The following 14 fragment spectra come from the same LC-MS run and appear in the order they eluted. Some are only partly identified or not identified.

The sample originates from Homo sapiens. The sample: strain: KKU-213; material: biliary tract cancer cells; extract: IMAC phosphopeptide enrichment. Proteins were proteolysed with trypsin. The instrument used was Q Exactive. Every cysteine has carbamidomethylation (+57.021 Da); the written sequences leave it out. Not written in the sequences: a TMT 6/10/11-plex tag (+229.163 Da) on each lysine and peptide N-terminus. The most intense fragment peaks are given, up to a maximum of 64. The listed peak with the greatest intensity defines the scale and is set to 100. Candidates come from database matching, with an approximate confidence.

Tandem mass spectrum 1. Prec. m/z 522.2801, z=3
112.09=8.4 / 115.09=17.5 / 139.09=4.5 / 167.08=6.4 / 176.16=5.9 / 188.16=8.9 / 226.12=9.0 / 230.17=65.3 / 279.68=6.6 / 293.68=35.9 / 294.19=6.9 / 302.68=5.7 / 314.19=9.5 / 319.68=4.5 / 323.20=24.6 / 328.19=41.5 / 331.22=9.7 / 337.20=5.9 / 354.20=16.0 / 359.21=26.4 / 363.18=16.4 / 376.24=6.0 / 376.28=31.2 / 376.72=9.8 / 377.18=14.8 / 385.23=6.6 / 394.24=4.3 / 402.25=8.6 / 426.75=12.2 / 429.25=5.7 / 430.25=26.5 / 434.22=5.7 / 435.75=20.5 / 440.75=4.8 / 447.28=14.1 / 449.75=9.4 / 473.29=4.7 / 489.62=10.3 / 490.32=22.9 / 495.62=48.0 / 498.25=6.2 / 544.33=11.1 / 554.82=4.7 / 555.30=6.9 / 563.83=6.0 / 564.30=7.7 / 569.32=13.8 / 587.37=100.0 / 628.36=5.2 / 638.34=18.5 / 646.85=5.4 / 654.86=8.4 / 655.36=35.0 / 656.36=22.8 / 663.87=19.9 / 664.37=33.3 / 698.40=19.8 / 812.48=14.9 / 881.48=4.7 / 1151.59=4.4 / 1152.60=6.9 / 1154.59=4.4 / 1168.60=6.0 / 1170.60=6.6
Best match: EARS(+79.97)PQPNK - 0.99
Interpreted peaks: 587.37 is y3; 230.17 is intact tag; 328.19 is b4-H3PO4(2+); 293.68 is b3(2+); 655.36 is b4-H3PO4; 376.28 is y1; 430.25 is b2; 359.21 is b1; 490.32 is y2; 698.40 is y4-NH3; 812.48 is y5; 377.18 is b4(2+); 569.32 is b3-NH3; 489.62 is p-H3PO4(3+); 376.72 is b5-H3PO4(2+); 331.22 is a1; 226.12 is internal PQ; 402.25 is a2; 112.09 is R-NH3 immonium; 294.19 is y3(2+); 440.75 is b6-H3PO4(2+); 473.29 is y2-NH3; 554.82 is y8-H3PO4(2+)

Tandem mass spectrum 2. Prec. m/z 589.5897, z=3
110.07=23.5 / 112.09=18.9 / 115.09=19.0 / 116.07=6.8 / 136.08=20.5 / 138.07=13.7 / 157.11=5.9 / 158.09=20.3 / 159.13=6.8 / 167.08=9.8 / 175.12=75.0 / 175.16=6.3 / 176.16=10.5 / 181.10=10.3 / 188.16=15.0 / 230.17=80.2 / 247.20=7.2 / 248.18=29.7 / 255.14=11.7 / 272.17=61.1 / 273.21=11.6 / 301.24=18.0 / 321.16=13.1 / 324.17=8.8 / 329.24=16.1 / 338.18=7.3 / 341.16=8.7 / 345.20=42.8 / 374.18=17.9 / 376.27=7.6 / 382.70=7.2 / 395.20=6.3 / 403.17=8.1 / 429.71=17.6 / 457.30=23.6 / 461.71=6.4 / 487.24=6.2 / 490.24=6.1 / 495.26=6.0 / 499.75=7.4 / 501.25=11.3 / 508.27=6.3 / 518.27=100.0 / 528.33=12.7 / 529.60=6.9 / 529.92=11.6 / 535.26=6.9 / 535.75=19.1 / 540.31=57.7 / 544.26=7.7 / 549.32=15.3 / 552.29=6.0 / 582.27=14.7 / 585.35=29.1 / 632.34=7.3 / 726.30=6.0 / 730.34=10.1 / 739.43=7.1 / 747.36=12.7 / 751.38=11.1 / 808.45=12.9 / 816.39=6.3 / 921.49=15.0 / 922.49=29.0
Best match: DMRDS(+79.97)RDPM(+15.99)YR - 0.99
Interpreted peaks: 518.27 is y4-CH4SO; 230.17 is intact tag; 175.12 is y1; 345.20 is b1; 136.08 is Y immonium; 158.09 is y1-NH3; 112.09 is R-NH3 immonium; 374.18 is b4(2+); 582.27 is y4; 321.16 is y2-NH3; 747.36 is b4; 730.34 is b4-NH3; 403.17 is internal MRD; 544.26 is b7-H3PO4(2+); 632.34 is b3; 338.18 is y2; 461.71 is y7-H3PO4(2+); 816.39 is b5-H3PO4; 157.11 is y1-H2O

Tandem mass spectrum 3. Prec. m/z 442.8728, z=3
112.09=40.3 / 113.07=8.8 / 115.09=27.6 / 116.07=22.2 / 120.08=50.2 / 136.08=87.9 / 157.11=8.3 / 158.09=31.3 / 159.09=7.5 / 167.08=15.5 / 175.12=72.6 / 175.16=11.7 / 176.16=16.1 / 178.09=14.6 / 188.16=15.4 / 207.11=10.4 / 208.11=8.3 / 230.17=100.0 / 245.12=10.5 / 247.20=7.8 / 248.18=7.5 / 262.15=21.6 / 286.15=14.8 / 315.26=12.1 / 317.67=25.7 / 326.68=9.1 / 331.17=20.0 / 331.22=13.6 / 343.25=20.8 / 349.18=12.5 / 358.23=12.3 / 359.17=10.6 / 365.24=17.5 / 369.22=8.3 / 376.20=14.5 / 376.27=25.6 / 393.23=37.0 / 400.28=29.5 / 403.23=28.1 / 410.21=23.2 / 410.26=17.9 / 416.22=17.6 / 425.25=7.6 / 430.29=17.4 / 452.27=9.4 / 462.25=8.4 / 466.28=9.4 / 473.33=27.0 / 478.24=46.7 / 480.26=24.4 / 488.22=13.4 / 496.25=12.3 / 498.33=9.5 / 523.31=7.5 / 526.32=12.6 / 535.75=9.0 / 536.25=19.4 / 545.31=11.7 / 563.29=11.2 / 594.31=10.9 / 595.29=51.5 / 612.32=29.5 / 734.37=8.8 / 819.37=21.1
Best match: YSDRFS(+79.97)SR - 0.95
Interpreted peaks: 230.17 is intact tag; 136.08 is Y immonium; 175.12 is y1; 595.29 is b3; 120.08 is F immonium; 478.24 is y4-H3PO4; 112.09 is R-NH3 immonium; 393.23 is b1; 158.09 is y1-NH3; 317.67 is y5-H3PO4(2+); 480.26 is b2; 410.21 is p-H3PO4(3+); 262.15 is y2; 331.17 is y3-H3PO4; 365.24 is a1; 376.20 is b4(2+); 359.17 is internal SDR; 245.12 is y2-NH3; 452.27 is a2; 734.37 is b4-NH3; 462.25 is b2-H2O; 157.11 is y1-H2O

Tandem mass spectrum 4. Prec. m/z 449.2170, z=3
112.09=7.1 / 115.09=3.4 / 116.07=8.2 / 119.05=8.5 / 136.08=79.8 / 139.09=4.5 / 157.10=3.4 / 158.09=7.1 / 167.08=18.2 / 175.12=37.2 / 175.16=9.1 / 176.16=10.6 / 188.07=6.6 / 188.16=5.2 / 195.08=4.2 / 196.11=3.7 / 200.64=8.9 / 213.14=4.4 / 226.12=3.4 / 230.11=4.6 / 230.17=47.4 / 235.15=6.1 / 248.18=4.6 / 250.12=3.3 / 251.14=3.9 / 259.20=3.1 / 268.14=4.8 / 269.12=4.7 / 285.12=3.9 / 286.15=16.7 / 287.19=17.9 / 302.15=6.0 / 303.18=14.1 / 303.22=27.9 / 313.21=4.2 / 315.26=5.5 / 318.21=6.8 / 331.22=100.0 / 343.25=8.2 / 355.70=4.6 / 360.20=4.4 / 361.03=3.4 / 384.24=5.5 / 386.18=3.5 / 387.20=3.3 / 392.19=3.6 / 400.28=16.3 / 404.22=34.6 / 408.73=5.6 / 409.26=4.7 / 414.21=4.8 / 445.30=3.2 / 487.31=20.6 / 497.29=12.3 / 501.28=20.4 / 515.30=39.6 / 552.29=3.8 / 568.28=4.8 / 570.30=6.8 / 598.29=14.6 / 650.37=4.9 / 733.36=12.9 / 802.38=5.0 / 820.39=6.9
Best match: TPSYS(+79.97)PTQR - 0.99
Interpreted peaks: 331.22 is b1; 136.08 is Y immonium; 230.17 is intact tag; 515.30 is b3; 175.12 is y1; 404.22 is y3; 303.22 is a1; 487.31 is a3; 501.28 is y4; 286.15 is y2-NH3; 400.28 is a2; 303.18 is y2; 733.36 is y6-H3PO4; 497.29 is b3-H2O; 112.09 is R-NH3 immonium; 158.09 is y1-NH3; 820.39 is y7-H3PO4; 570.30 is y5-H3PO4; 230.11 is internal TQ; 251.14 is y4(2+); 387.20 is y3-NH3

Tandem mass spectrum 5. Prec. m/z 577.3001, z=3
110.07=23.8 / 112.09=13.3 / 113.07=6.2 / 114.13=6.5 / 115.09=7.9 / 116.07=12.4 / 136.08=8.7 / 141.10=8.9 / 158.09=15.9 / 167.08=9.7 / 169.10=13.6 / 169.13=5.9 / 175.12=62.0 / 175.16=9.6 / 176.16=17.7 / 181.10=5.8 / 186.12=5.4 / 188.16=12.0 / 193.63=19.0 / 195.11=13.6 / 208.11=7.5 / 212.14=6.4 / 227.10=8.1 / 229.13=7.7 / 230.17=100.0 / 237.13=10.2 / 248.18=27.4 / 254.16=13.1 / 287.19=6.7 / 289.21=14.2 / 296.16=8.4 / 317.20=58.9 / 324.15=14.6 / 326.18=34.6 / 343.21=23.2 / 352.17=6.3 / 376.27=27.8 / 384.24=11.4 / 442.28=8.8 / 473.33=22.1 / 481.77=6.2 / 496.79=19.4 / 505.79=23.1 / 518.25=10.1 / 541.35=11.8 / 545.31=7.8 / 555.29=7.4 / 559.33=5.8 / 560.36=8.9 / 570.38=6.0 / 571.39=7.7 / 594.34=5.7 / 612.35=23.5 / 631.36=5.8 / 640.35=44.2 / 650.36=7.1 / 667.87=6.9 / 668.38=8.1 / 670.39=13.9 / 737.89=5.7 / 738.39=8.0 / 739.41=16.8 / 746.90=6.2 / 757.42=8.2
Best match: SPPEPRS(+79.97)EVVPAR - 0.99
Interpreted peaks: 230.17 is intact tag; 175.12 is y1; 317.20 is b1; 640.35 is b4; 326.18 is y3-NH3; 612.35 is a4; 343.21 is y3; 496.79 is y9-H3PO4(2+); 739.41 is y7-H3PO4; 158.09 is y1-NH3; 324.15 is internal PPE; 289.21 is a1; 670.39 is y6; 112.09 is R-NH3 immonium; 541.35 is y5; 442.28 is y4; 229.13 is y2-NH3; 481.77 is b7-H3PO4(2+)

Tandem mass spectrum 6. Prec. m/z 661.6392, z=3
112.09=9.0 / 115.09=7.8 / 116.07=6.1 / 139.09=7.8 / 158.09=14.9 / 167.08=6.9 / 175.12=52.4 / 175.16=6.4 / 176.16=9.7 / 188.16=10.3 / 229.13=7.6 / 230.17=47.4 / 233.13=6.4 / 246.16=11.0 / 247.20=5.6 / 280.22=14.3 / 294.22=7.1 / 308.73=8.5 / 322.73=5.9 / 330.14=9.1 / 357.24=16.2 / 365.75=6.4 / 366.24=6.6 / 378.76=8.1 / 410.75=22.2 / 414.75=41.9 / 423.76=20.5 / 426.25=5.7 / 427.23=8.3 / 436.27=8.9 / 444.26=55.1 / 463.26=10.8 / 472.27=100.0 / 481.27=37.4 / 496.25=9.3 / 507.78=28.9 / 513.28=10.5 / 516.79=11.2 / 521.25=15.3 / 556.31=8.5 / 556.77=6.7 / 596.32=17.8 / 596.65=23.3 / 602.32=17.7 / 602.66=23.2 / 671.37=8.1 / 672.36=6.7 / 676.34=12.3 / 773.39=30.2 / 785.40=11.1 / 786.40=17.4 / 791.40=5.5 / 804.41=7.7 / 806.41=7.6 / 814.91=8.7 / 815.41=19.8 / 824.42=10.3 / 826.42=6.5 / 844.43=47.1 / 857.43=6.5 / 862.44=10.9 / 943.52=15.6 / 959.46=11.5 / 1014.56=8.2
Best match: KGS(+79.97)DDAPYS(+79.97)PTAR - 0.99
Interpreted peaks: 472.27 is b5-H3PO4(2+); 444.26 is y4; 175.12 is y1; 230.17 is intact tag; 844.43 is y8-H3PO4; 414.75 is b4-H3PO4(2+); 773.39 is y7-H3PO4; 507.78 is b6-H3PO4(2+); 357.24 is b3-H3PO4(2+); 943.52 is b5-H3PO4; 521.25 is b5(2+); 158.09 is y1-NH3; 676.34 is y6-H3PO4; 959.46 is y9-H3PO4; 246.16 is y2; 513.28 is y5-H3PO4; 112.09 is R-NH3 immonium; 556.31 is b7-H3PO4(2+); 427.23 is y4-NH3; 1014.56 is b6-H3PO4; 229.13 is y2-NH3; 294.22 is b1(2+); 556.77 is b6(2+); 322.73 is b2(2+); 426.25 is y4-H2O

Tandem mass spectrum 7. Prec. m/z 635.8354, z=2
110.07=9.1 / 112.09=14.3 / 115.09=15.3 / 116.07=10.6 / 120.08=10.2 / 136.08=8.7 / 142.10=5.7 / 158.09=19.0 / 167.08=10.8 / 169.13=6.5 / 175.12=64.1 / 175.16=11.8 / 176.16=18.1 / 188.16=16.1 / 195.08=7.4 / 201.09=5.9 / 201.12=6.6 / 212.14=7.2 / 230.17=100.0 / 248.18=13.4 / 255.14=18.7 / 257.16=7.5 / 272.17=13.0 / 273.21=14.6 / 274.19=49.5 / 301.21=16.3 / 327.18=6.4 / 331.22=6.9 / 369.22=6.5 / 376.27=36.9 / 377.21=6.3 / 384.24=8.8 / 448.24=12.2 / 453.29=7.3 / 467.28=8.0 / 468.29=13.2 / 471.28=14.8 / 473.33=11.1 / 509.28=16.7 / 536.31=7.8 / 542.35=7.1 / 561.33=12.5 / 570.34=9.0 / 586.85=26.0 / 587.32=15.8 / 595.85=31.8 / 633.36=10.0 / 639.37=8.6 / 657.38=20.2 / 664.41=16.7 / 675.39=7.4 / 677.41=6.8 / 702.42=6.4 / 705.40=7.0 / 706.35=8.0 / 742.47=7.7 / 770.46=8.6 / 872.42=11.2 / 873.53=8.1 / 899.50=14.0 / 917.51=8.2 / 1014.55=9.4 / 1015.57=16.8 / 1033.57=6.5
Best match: TGT(+79.97)VSLEVR - 0.95
Interpreted peaks: 230.17 is intact tag; 175.12 is y1; 274.19 is y2; 586.85 is p-H3PO4(2+); 657.38 is b5-H3PO4; 158.09 is y1-NH3; 471.28 is b3-H3PO4; 112.09 is R-NH3 immonium; 899.50 is b7-H3PO4; 570.34 is b4-H3PO4; 770.46 is b6-H3PO4; 257.16 is y2-NH3; 331.22 is b1; 702.42 is y6

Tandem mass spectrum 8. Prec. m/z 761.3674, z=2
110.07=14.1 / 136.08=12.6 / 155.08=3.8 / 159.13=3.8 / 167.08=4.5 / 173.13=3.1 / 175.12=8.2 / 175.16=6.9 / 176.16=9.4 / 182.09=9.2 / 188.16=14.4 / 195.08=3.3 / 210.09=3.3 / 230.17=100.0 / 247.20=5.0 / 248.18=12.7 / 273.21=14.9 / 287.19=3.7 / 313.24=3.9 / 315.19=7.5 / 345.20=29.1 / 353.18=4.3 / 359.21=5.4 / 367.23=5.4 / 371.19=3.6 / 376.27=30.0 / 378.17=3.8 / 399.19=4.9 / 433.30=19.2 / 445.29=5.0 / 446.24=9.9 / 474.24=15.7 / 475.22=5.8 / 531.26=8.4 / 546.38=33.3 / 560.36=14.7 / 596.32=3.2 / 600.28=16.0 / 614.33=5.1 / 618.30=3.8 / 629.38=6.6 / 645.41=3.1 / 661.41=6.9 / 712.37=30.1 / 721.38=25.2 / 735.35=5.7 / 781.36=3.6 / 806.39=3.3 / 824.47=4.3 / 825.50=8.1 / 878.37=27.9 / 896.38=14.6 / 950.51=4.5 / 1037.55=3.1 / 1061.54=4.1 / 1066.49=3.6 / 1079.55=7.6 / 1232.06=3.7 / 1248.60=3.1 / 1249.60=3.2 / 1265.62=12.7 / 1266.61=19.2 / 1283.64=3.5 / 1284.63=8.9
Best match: DEGS(+79.97)YDLGK - 0.99
Interpreted peaks: 230.17 is intact tag; 546.38 is y3; 712.37 is p-H3PO4(2+); 376.27 is y1; 345.20 is b1; 878.37 is b6-H3PO4; 433.30 is y2; 600.28 is b4-H3PO4; 474.24 is b2; 136.08 is Y immonium; 446.24 is a2; 531.26 is b3; 1079.55 is y8-H3PO4; 661.41 is y4; 950.51 is y7-H3PO4; 824.47 is y5

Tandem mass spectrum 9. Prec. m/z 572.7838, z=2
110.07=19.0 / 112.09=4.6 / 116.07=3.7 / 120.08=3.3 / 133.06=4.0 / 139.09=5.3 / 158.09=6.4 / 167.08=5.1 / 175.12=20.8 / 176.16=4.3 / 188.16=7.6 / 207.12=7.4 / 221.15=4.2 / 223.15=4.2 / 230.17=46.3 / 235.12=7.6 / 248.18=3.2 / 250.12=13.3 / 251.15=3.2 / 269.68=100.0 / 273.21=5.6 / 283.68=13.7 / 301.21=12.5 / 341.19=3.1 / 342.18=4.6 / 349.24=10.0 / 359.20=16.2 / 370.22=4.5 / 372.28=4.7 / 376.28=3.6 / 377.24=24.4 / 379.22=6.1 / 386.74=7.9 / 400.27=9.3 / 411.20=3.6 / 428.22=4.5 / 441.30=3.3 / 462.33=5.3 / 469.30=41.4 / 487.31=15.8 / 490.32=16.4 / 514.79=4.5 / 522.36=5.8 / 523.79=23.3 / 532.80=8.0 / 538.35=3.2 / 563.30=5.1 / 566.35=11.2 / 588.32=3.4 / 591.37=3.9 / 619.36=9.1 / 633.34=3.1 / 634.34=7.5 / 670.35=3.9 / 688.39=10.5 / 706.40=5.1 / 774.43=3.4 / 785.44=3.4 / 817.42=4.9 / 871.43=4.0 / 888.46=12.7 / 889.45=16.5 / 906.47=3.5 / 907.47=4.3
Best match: FLES(+79.97)PSR - 0.99
Interpreted peaks: 230.17 is intact tag; 377.24 is b1; 523.79 is p-H3PO4(2+); 175.12 is y1; 490.32 is b2; 359.20 is y3; 688.39 is b4-H3PO4; 349.24 is a1; 619.36 is b3; 158.09 is y1-NH3; 462.33 is a2; 342.18 is y3-NH3; 112.09 is R-NH3 immonium; 428.22 is y4-H3PO4; 591.37 is a3; 670.35 is y6-H3PO4; 785.44 is b5-H3PO4; 120.08 is F immonium; 341.19 is y3-H2O

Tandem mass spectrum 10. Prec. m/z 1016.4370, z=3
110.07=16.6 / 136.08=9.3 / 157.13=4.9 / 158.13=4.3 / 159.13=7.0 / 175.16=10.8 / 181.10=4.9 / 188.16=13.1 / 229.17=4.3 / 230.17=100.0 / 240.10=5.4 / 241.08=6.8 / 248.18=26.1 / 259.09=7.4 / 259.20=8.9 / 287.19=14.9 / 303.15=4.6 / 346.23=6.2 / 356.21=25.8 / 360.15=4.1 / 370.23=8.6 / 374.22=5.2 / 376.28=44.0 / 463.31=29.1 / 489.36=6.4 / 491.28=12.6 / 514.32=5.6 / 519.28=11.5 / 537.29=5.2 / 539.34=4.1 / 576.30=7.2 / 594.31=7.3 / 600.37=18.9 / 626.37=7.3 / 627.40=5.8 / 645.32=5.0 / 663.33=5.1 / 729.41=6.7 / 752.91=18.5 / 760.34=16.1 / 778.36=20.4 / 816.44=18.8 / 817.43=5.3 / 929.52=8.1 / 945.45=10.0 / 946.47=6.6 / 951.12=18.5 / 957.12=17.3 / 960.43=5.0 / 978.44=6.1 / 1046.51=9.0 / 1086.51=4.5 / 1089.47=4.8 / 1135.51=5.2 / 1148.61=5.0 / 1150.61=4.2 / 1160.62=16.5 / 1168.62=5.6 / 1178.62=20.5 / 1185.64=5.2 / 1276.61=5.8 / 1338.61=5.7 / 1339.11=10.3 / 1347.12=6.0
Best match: GSYGS(+79.97)DAEEEEY(+79.97)RQQLSEHSK - 0.85; GS(+79.97)YGS(+79.97)DAEEEEYRQQLSEHSK - 0.10
Interpreted peaks for the leading candidate: 230.17 is intact tag; 376.28 is y1; 463.31 is y2; 356.21 is b2-H2O; 778.36 is b6-H3PO4; 600.37 is y3; 816.44 is y5; 110.07 is H immonium; 287.19 is b1; 519.28 is b3-H2O; 136.08 is Y immonium; 259.20 is a1; 929.52 is y6; 594.31 is b4; 576.30 is b4-H2O; 729.41 is y4; 346.23 is a2; 978.44 is b8-H3PO4; 1168.62 is y8-NH3; 374.22 is b2; 537.29 is b3; 1185.64 is y8; 663.33 is b5-H3PO4

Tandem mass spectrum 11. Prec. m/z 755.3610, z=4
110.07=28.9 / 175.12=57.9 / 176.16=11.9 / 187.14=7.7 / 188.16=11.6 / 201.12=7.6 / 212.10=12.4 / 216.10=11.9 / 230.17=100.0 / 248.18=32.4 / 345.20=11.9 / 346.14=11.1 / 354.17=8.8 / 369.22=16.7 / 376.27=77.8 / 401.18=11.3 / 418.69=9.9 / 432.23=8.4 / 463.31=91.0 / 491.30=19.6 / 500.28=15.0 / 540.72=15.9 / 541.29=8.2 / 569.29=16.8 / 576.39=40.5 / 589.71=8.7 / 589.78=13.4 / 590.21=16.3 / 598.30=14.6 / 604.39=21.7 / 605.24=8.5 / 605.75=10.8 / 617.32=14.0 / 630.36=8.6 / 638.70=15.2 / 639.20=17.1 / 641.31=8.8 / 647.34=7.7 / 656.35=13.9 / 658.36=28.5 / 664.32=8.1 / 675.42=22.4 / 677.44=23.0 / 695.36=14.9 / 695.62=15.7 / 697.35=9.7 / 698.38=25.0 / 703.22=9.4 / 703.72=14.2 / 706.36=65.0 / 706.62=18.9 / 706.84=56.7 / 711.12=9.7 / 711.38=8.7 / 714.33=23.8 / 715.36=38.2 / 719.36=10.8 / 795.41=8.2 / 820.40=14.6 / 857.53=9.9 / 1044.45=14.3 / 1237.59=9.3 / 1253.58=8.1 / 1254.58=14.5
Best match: LEGEHERDLESTS(+79.97)RDS(+79.97)LALDK - 0.30; LEGEHERDLEST(+79.97)SRDS(+79.97)LALDK - 0.20; LEGEHERDLES(+79.97)TSRDS(+79.97)LALDK - 0.20; LEGEHERDLEST(+79.97)S(+79.97)RDSLALDK - 0.05
Interpreted peaks for the leading candidate: 230.17 is intact tag; 376.27 is y1; 110.07 is H immonium; 658.36 is b4; 675.42 is y4; 604.39 is y3; 491.30 is y2; 598.30 is b8(2+); 589.78 is b8-NH3(2+); 719.36 is b10(2+); 857.53 is y6-H3PO4; 630.36 is a4; 795.41 is b5

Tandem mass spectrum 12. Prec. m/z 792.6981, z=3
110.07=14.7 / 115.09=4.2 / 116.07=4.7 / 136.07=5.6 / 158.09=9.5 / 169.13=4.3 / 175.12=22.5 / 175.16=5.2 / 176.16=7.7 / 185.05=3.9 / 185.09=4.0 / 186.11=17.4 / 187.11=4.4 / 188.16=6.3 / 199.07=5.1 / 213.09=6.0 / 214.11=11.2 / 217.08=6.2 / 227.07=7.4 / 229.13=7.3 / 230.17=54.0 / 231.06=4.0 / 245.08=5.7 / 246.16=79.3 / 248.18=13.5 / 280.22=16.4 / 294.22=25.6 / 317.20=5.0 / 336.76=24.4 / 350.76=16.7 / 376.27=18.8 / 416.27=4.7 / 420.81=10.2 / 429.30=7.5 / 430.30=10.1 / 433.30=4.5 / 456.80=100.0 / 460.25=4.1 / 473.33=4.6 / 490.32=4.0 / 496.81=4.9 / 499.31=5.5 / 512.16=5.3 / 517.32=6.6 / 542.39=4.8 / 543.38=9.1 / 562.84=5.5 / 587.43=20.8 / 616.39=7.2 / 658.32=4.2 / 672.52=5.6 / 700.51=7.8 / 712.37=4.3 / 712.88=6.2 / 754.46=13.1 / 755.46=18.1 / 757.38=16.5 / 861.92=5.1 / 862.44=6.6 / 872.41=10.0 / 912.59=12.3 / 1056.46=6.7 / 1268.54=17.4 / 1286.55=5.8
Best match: KIPDPDS(+79.97)DDVS(+79.97)EVDAR - 0.99
Interpreted peaks: 456.80 is b4(2+); 246.16 is y2; 230.17 is intact tag; 294.22 is b1(2+); 175.12 is y1; 587.43 is b1; 350.76 is b2(2+); 757.38 is y7-H3PO4; 912.59 is b4; 872.41 is y8-H3PO4; 158.09 is y1-NH3; 700.51 is b2; 229.13 is y2-NH3; 712.88 is b9-H3PO4(2+) 13C; 213.09 is internal PD; 672.52 is a2; 562.84 is b6(2+); 496.81 is b5-NH3(2+); 712.37 is b9-H3PO4(2+); 658.32 is y6-H3PO4; 460.25 is y4; 185.09 is internal PD-CO; 231.06 is internal DD

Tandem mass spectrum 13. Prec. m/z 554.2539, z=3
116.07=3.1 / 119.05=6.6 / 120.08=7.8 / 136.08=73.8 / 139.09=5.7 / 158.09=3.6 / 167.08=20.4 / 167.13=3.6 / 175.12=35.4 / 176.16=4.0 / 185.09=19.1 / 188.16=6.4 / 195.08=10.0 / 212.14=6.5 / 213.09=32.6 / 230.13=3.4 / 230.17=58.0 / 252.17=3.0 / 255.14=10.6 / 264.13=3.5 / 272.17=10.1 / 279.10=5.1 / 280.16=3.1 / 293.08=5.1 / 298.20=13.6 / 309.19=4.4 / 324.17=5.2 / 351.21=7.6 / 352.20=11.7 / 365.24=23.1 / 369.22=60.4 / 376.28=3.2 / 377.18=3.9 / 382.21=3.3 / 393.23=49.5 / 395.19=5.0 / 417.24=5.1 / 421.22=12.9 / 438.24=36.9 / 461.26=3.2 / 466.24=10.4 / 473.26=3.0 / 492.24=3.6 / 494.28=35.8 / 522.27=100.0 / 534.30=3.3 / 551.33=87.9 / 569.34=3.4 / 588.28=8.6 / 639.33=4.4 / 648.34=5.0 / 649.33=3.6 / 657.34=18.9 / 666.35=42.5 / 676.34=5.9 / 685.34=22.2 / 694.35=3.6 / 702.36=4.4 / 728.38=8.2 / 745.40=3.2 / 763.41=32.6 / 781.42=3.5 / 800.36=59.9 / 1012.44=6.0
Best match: YEYDPDIS(+79.97)PPR - 0.99
Interpreted peaks: 522.27 is b2; 551.33 is y5-H3PO4; 136.08 is Y immonium; 369.22 is y3; 800.36 is b4; 230.17 is intact tag; 393.23 is b1; 666.35 is y6-H3PO4; 438.24 is y4-H3PO4; 494.28 is a2; 175.12 is y1; 763.41 is y7-H3PO4; 213.09 is internal DP; 365.24 is a1; 685.34 is b3; 185.09 is internal DP-CO; 657.34 is a3; 352.20 is y3-NH3; 255.14 is y2-NH3; 272.17 is y2; 351.21 is y3-H2O; 1012.44 is b6; 279.10 is internal YD; 158.09 is y1-NH3; 382.21 is y7-H3PO4(2+)

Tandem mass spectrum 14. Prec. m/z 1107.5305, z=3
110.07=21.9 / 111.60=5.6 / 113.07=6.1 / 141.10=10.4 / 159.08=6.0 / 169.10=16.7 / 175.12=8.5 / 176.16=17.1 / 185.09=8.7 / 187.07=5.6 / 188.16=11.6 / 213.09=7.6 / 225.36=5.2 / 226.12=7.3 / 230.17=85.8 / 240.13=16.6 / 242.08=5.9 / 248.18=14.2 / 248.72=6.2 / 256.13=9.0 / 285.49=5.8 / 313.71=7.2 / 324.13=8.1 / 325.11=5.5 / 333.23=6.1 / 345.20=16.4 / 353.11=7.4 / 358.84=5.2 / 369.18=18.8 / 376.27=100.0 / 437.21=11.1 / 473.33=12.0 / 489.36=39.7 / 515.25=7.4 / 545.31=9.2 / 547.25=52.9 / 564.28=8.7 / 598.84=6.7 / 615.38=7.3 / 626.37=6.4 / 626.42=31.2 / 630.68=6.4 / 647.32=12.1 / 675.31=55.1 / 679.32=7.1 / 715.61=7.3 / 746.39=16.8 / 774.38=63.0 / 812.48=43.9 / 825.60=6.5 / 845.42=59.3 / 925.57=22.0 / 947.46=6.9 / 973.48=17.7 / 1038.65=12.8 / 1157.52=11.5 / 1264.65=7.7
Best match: DSDQVAQSDGEES(+79.97)PAAEEQLLGEHIK - 0.55; DSDQVAQS(+79.97)DGEESPAAEEQLLGEHIK - 0.35
Interpreted peaks for the leading candidate: 376.27 is y1; 230.17 is intact tag; 774.38 is b5; 845.42 is b6; 675.31 is b4; 547.25 is b3; 812.48 is y5; 489.36 is y2; 626.42 is y3; 925.57 is y6; 110.07 is H immonium; 369.18 is internal PAAE; 973.48 is b7; 746.39 is a5; 169.10 is internal PA; 240.13 is internal PAA; 345.20 is b1; 1038.65 is y7; 647.32 is a4; 1157.52 is b9-H2O; 437.21 is internal LGEH; 141.10 is internal PA-CO; 324.13 is internal GEH; 313.71 is y3(2+); 159.08 is internal GE-CO; 187.07 is internal GE